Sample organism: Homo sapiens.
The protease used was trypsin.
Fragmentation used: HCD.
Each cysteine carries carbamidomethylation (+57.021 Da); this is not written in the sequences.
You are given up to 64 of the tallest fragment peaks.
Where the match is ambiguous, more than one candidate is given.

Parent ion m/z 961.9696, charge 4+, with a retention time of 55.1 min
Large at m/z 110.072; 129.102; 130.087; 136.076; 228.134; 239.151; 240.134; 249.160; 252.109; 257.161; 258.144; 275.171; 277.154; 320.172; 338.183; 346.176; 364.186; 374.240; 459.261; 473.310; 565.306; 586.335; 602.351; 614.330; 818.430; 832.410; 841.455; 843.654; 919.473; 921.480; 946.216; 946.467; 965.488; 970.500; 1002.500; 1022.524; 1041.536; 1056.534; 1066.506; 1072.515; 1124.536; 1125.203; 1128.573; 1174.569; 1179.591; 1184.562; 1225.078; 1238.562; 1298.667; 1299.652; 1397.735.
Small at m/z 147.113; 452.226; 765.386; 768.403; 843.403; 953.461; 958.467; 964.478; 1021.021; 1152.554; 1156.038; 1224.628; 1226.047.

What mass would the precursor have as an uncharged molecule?
3843.849 Da, i.e. (m/z − 1.00728) × 4.

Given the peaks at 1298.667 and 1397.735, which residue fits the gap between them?
Taking the difference yields 99.068, in agreement with valine (V), residue mass 99.068.

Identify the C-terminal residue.
K = lysine.

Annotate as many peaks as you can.
y1 147.113, y2 275.171, y3 374.240, y4 473.310, y5 602.351, y7 818.430, y8 919.473, y9 1066.506, y11 1238.562, y20++ 1156.038, b2 277.154, b3 364.186, b5 614.330, b7 841.455, b8 970.500, b9 1041.536, b10 1128.573, b12 1298.667, b13 1397.735, b17++ 964.478, b18++ 1021.021, b19++ 1056.534, y1-H2O 129.102, y1-NH3 130.087, y2-H2O 257.161, y2-NH3 258.144, b3-H2O 346.176, b4-H2O 459.261, b11-NH3 1224.628, a2 249.160, a5 586.335, int NL 228.134, int HN 252.109, int SIH-H2O 320.172, int SIH 338.183, int SIHN 452.226, Imm-H 110.072, Imm-Y 136.076

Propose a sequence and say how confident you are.
YISIHNLEASLGVHTYELAMNHLGDM[Oxidation]TSEEVVQK [0.99]